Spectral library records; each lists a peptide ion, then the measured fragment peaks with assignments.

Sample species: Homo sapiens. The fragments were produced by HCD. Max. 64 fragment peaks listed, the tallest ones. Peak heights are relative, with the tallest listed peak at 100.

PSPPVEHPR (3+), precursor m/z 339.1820
110.071:16% "immonium H"
126.055:3%
129.102:2%
142.123:9%
157.097:73% "a2"
167.081:10% "b2-H2O"
169.133:16% "int. PV-CO"
175.119:17% "y1"
176.105:3%
185.092:36% "b2"
187.144:65%
195.112:4% "int. PP"
197.128:11% "int. PV"
205.118:6% "y3^2"
207.113:3%
215.139:18%
232.140:4%
249.098:2%
255.145:5% "y2-NH3"
260.634:2% "y4-H2O^2"
264.134:5% "b3-H2O"
272.171:39% "y2"
277.820:13% "y7^3"
280.644:3%
282.144:4% "b3"
294.181:7% "int. PPV"
295.156:5%
325.161:16%
326.170:4% "int. PVE"
336.675:5%
337.166:3%
345.680:39%
360.235:17%
361.189:2% "b4-H2O"
367.700:60% "y6^2"
379.197:6% "b4"
393.185:3%
402.222:21%
407.720:3%
409.230:26% "y3"
416.227:94% "y7^2"
423.222:12% "int. PPVE"
443.738:5%
452.746:24%
457.737:3%
459.744:8% "y8^2"
463.226:4% "int. PVEH"
475.261:10%
478.268:5% "b5"
479.229:4%
504.222:3%
520.261:4% "y4-H2O"
522.233:3%
538.273:34% "y4"
560.282:4% "int. PPVEH"
572.278:5%
579.249:9%
589.305:21%
607.308:4% "b6"
637.341:23% "y5"
673.327:8%
690.352:69%
717.369:3% "y6-NH3"
734.393:100% "y6"
Confidence in the match: 99%

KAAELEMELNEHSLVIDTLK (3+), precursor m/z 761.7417
110.073:27% "immonium H"
129.104:100% "y1-H2O"
130.087:20% "y1-NH3"
143.083:8% "int. AA"
147.114:44% "y1"
155.119:15%
182.130:7% "b2-H2O"
183.115:7% "b2-NH3"
200.141:13% "b2"
201.089:9% "int. AE"
243.136:10% "int. EL"
260.199:18% "y2"
261.092:8% "int. EM"
271.179:10% "b3"
272.127:11% "int. AAE"
361.247:44% "y3"
382.213:9% "b4-H2O"
400.222:11% "b4"
476.275:22% "y4"
504.303:12% "y9-H2O^2"
513.309:35% "b5"
589.360:28% "y5"
634.855:9% "y11^2"
642.355:16% "b6"
684.336:10%
688.429:24% "y6"
691.396:16% "y12^2"
698.336:15% "b12^2"
732.850:11% "b13-H2O^2"
733.353:11% "b13-H2O^2 iso1"
741.854:22% "b13^2"
742.356:23% "b13^2 iso1"
755.742:29% "prec-H2O^3"
755.915:8% "y13^2"
756.066:52% "prec-NH3^3"
773.392:12% "b7"
789.389:15% "b14-H2O^2"
789.890:18% "b14-NH3^2"
798.398:15% "b14^2"
801.513:25% "y7"
821.434:19% "y14^2"
839.422:8% "b15-NH3^2"
847.931:28% "b15^2"
885.954:15% "y15^2"
888.550:60% "y8"
902.434:17% "b8"
904.463:15% "b16^2"
904.978:8%
942.502:25% "y16^2"
961.989:23% "b17^2"
1003.516:12% "b18-H2O^2"
1007.026:12% "y17^2"
1013.016:8%
1015.519:12% "b9"
1025.607:30% "y9"
1034.037:9% "y18-NH3^2"
1042.543:36% "y18^2"
1069.559:10% "y19-NH3^2"
1078.065:32% "y19^2"
1129.562:9% "b10"
1154.660:13% "y10"
1258.611:25% "b11"
1268.703:16% "y11"
1381.795:10% "y12"
Confidence in the match: 99%

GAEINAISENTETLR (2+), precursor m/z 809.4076
129.066:20% "b2"
175.119:10% "y1"
197.129:5% "int. TL-H2O"
215.139:2% "int. TL"
228.134:5% "int. IN"
232.139:3%
243.110:2%
243.134:5% "int. EI"
258.108:26% "b3"
288.203:6% "y2"
299.172:6% "int. INA"
326.172:5%
337.116:2%
339.166:5%
343.199:9% "a4"
367.234:2%
371.193:10% "b4"
372.150:3%
382.207:2%
384.265:2%
389.250:14% "y3"
410.204:2%
422.206:2%
426.162:5%
440.216:2%
443.189:8%
450.201:5%
468.208:11% "b5-NH3"
485.236:3% "b5"
511.253:2%
517.313:2%
518.295:8% "y4"
521.236:5%
528.277:2% "a6"
538.257:2% "b6-H2O"
539.247:22% "b6-NH3"
556.274:19% "b6"
563.283:2%
581.296:2%
617.301:2%
619.341:8% "y5"
624.333:9%
634.323:3%
641.367:3%
651.348:2% "b7-H2O"
652.327:13% "b7-NH3"
653.339:3%
669.359:11% "b7"
701.401:3%
702.389:2%
720.303:2%
733.380:15% "y6"
734.395:6%
756.388:2% "b8"
758.409:2%
844.417:2% "y7-H2O"
862.430:19% "y7"
931.452:6% "y8-H2O"
932.441:7% "y8-NH3"
949.459:100% "y8"
1062.543:39% "y9"
1133.577:19% "y10"
1230.594:3% "y11-NH3"
1247.622:29% "y11"
Confidence in the match: 99%